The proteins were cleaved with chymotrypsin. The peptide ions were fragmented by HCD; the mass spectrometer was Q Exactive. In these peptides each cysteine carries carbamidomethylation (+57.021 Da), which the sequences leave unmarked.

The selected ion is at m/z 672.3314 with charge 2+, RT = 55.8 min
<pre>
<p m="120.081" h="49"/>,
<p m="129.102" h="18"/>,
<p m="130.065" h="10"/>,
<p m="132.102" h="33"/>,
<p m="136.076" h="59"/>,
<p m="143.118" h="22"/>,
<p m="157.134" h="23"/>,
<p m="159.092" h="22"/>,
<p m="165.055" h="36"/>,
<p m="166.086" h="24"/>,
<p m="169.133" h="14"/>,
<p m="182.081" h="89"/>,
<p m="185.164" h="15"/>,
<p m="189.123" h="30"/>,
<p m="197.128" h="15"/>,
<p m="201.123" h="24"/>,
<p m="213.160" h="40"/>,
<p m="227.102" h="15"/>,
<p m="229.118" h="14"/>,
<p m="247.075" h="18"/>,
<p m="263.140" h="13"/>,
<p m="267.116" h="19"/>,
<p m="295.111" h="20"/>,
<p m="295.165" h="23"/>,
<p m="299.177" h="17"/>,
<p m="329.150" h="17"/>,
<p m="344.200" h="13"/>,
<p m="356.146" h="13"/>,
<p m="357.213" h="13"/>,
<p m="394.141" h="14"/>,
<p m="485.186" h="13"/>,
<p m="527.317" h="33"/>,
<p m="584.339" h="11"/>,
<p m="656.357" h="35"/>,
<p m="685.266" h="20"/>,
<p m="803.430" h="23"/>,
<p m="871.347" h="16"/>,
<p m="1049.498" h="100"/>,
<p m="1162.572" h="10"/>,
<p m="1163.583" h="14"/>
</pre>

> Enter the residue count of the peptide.
Number of residues: 11.

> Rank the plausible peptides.
KEVGIEFMDLY
Probability correct: 0.99
Competing matches: none

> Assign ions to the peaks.
120.081 imm. F
136.076 imm. Y
182.081 y1
201.123 internal EV-28
229.118 internal EV
247.075 internal MD
295.165 y2
357.213 b3
394.141 internal FMD
527.317 b5
656.357 b6
803.430 b7
1049.498 b9
1162.572 b10
1163.583 b10 M+1

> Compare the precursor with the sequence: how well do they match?
Calculation gives m/z 672.3312, hence an error of +0.3 ppm.

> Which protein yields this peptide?
Pre-mRNA-processing-splicing factor 8 (PRPF8, Q6P2Q9), residues 892 to 902.

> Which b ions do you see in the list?
b3, b5, b6, b7, b9 and b10.

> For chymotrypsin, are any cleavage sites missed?
2 missed: after F7 and L10.